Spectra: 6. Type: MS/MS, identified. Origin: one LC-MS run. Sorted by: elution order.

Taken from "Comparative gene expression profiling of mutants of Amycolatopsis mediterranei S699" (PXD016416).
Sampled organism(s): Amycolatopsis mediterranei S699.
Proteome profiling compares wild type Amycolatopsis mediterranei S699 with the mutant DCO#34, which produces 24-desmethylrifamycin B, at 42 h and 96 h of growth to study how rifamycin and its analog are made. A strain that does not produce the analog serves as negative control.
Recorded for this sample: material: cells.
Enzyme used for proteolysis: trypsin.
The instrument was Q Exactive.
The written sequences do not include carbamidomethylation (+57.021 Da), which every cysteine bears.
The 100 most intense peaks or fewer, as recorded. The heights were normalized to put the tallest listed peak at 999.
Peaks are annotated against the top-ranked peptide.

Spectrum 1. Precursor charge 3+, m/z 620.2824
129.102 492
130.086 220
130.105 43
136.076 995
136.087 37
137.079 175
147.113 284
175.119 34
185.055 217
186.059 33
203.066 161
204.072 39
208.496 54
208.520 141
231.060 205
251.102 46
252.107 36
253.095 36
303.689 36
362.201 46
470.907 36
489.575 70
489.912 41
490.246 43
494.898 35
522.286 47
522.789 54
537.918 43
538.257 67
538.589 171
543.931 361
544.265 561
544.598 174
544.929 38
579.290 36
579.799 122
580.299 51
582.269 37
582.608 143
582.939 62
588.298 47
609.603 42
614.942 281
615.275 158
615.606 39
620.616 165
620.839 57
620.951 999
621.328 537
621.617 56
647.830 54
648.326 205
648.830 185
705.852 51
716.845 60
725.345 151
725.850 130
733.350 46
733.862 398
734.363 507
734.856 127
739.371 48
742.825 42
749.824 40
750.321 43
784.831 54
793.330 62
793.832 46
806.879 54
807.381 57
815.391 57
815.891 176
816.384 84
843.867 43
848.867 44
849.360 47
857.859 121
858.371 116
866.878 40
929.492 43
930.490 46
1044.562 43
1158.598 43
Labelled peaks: 147.113 [y1+], 362.201 [y3+], 588.298 [y5+], 929.492 [y8+], 579.290 [y10++], 647.830 [y11++], 733.350 [y13++], 231.060 [b2+], 129.102 [y1-H2O+], 130.086 [y1-NH3+], 203.066 [a2+], 136.076 [imm(Y)], 130.105 [y1-H2O+ isotope], 137.079 [imm(Y) isotope], 204.072 [a2+ isotope], 930.490 [y8+ isotope]
Best hit: DDYGNHDLANRPESQK
Estimated confidence: confident
Bonds covered: 8 of 15 | Precursor neutral mass: 1857.825 Da

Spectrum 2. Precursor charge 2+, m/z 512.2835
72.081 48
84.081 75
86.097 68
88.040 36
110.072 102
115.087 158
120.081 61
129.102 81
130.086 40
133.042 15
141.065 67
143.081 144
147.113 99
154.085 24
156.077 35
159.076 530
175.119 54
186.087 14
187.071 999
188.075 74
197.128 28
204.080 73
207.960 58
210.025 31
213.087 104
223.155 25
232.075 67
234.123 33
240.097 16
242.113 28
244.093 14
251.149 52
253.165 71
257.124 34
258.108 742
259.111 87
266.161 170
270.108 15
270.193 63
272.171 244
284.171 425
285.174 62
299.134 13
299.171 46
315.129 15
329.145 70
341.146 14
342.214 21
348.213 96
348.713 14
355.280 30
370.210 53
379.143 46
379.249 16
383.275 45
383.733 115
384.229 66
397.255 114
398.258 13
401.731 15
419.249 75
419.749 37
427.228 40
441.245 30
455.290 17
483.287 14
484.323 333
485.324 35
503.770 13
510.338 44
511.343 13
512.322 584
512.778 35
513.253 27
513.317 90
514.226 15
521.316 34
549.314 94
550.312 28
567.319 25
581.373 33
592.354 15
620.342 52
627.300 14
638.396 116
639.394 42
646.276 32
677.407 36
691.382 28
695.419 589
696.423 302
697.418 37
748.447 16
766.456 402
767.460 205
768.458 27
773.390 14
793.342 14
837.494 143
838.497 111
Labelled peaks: 147.113 [y1+], 284.171 [y2+], 397.255 [y3+], 510.338 [y4+], 581.373 [y5+], 638.396 [y6+], 695.419 [y7+], 348.213 [y7++], 766.456 [y8+], 383.733 [y8++], 837.494 [y9+], 419.249 [y9++], 187.071 [b2+], 258.108 [b3+], 329.145 [b4+], 514.226 [b7+], 129.102 [y1-H2O+], 130.086 [y1-NH3+], 266.161 [y2-H2O+], 240.097 [b3-H2O+], 88.040 [a1+], 159.076 [a2+], 503.770 [prec-NH3++], 115.087 [int. AA-CO], 143.081 [int. AA], 186.087 [int. AGG], 223.155 [int. IH-CO], 251.149 [int. IH], 257.124 [int. AAGG], 299.171 [int. GGAL], 84.081 [imm(K-NH3)], 86.097 [imm(L/I)], 110.072 [imm(H)], 188.075 [b2+ isotope], 259.111 [b3+ isotope], 285.174 [y2+ isotope], 348.713 [y7++ isotope], 398.258 [y3+ isotope], 419.749 [y9++ isotope], 511.343 [y4+ isotope], 639.394 [y6+ isotope], 696.423 [y7+ isotope], 767.460 [y8+ isotope], 768.458 [y8+ 2nd isotope], 838.497 [y9+ isotope]
Best hit: DAAAGGALIHK
Estimated confidence: confident
Bonds covered: 9 of 10 | Precursor neutral mass: 1022.552 Da

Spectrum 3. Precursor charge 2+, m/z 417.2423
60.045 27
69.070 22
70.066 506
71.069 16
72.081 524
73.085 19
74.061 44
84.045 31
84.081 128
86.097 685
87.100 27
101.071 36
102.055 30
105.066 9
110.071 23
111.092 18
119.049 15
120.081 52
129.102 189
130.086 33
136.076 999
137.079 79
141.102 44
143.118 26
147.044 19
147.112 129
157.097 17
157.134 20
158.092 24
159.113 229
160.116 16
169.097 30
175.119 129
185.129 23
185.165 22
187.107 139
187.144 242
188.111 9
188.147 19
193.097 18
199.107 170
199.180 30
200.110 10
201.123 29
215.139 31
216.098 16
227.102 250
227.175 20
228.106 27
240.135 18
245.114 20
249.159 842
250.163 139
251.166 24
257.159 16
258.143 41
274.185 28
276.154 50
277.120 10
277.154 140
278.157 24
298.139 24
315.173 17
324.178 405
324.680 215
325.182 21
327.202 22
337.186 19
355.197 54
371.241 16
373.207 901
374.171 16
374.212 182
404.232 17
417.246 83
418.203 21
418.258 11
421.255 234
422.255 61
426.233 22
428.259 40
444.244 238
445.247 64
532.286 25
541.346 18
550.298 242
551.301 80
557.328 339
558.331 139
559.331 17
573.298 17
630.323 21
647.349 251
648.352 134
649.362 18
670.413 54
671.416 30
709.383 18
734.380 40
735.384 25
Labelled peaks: 147.112 [y1+], 276.154 [y2+], 373.207 [y3+], 444.244 [y4+], 557.328 [y5+], 670.413 [y6+], 277.154 [b2+], 129.102 [y1-H2O+], 130.086 [y1-NH3+], 258.143 [y2-H2O+], 355.197 [y3-H2O+], 426.233 [y4-H2O+], 249.159 [a2+], 141.102 [int. AP-CO], 157.134 [int. IA-CO], 169.097 [int. AP], 185.129 [int. IA], 199.107 [int. PE-CO], 199.180 [int. II-CO], 227.102 [int. PE], 227.175 [int. II], 298.139 [int. APE], 70.066 [imm(P)], 84.045 [imm(E-H2O)], 84.081 [imm(K-NH3)], 86.097 [imm(L/I)], 102.055 [imm(E)], 136.076 [imm(Y)], 71.069 [imm(P) isotope], 87.100 [imm(L/I) isotope], 137.079 [imm(Y) isotope], 200.110 [int. PE-CO isotope], 228.106 [int. PE isotope], 250.163 [a2+ isotope], 251.166 [a2+ 2nd isotope], 278.157 [b2+ isotope], 374.212 [y3+ isotope], 445.247 [y4+ isotope], 558.331 [y5+ isotope], 559.331 [y5+ 2nd isotope], 671.416 [y6+ isotope]
Best hit: YIIAPEK
Estimated confidence: confident
Bonds covered: 6 of 6 | Precursor neutral mass: 832.470 Da
Probably mixed in: VSPEFVR/2 at m/z 417.23, with 175.119 [y1+], 187.107 [b2+], 274.185 [y2+], 421.255 [y3+], 550.298 [y4+], 647.349 [y5+], 734.380 [y6+]

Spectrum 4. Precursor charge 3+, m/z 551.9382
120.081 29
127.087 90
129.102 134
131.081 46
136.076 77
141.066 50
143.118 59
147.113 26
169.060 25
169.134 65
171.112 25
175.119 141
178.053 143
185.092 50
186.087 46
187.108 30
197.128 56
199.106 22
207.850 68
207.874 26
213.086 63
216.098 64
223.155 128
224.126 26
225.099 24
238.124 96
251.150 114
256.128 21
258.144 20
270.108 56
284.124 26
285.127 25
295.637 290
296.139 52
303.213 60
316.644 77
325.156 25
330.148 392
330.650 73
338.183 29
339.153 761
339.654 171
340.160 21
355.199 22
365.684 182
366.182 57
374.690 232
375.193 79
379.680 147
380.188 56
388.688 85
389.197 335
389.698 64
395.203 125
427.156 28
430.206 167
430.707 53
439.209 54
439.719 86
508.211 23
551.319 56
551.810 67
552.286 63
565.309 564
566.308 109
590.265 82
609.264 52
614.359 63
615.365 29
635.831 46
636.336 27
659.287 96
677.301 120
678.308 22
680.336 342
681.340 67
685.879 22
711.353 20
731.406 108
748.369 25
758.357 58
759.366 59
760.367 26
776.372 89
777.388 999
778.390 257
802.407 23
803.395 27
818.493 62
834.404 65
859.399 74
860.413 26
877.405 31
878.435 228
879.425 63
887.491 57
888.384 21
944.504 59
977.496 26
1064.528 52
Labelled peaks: 175.119 [y1+], 395.203 [y3+], 565.309 [y5+], 680.336 [y6+], 777.388 [y7+], 389.197 [y7++], 878.435 [y8+], 439.719 [y8++], 977.496 [y9+], 1064.528 [y10+], 251.150 [b2+], 338.183 [b3+], 238.124 [b4++], 590.265 [b5+], 295.637 [b5++], 677.301 [b6+], 339.153 [b6++], 776.372 [b7+], 388.688 [b7++], 877.405 [b8+], 439.209 [b8++], 759.366 [y7-H2O+], 380.188 [y7-H2O++], 860.413 [y8-H2O+], 659.287 [b6-H2O+], 330.148 [b6-H2O++], 758.357 [b7-H2O+], 379.680 [b7-H2O++], 859.399 [b8-H2O+], 430.206 [b8-H2O++], 223.155 [a2+], 748.369 [a7+], 143.118 [int. GL-CO], 171.112 [int. GL], 185.092 [int. PD-CO], 187.108 [int. SV], 199.106 [int. TP], 213.086 [int. PD], 225.099 [int. SH], 270.108 [int. PDG], 427.156 [int. SHDS], 136.076 [imm(Y)], 296.139 [b5++ isotope], 330.650 [b6-H2O++ isotope], 339.654 [b6++ isotope], 389.698 [y7++ isotope], 430.707 [b8-H2O++ isotope], 566.308 [y5+ isotope], 678.308 [b6+ isotope], 681.340 [y6+ isotope], 760.367 [y7-H2O+ isotope], 778.390 [y7+ isotope]
Best hit: HISHDSVTPDGLGYR
Estimated confidence: confident
Bonds covered: 11 of 14 | Precursor neutral mass: 1652.793 Da

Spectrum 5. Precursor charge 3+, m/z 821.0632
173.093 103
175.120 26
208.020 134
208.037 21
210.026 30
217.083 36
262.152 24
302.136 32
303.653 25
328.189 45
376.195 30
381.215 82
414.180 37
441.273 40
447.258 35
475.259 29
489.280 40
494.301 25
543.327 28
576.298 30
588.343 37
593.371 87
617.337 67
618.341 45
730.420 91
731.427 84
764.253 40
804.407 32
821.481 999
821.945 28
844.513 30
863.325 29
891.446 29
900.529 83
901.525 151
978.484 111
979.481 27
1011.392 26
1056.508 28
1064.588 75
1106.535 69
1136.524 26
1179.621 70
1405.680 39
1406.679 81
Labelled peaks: 447.258 [y4+], 576.298 [y5+], 804.407 [y7+], 891.446 [y8+], 978.484 [y9+], 1106.535 [y11+], 1405.680 [y14+], 173.093 [b2+], 302.136 [b3+], 1056.508 [b9+], 1136.524 [y21-NH3++], 414.180 [int. FHE], 979.481 [y9+ isotope]
Best hit: TAEELVFHEPTTGASSDIEQATK
Estimated confidence: probable
Bonds covered: 9 of 22 | Precursor neutral mass: 2460.168 Da

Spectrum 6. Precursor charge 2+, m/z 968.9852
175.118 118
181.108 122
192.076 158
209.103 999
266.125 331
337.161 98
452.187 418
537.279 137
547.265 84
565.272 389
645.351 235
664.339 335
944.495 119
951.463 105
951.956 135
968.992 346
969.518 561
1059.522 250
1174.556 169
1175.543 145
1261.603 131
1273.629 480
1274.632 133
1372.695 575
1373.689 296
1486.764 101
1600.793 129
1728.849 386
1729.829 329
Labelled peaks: 175.118 [y1+], 645.351 [y5+], 944.495 [y8+], 1059.522 [y9+], 1174.556 [y10+], 1273.629 [y11+], 1372.695 [y12+], 1600.793 [y14+], 1728.849 [y16+], 209.103 [b2+], 266.125 [b3+], 337.161 [b4+], 452.187 [b5+], 565.272 [b6+], 664.339 [b7+], 547.265 [b6-H2O+], 181.108 [a2+], 537.279 [a6+], 1274.632 [y11+ isotope], 1373.689 [y12+ isotope]
Best hit: AHGADIVVDDLADLLEDR
Estimated confidence: confident
Bonds covered: 11 of 17 | Precursor neutral mass: 1935.956 Da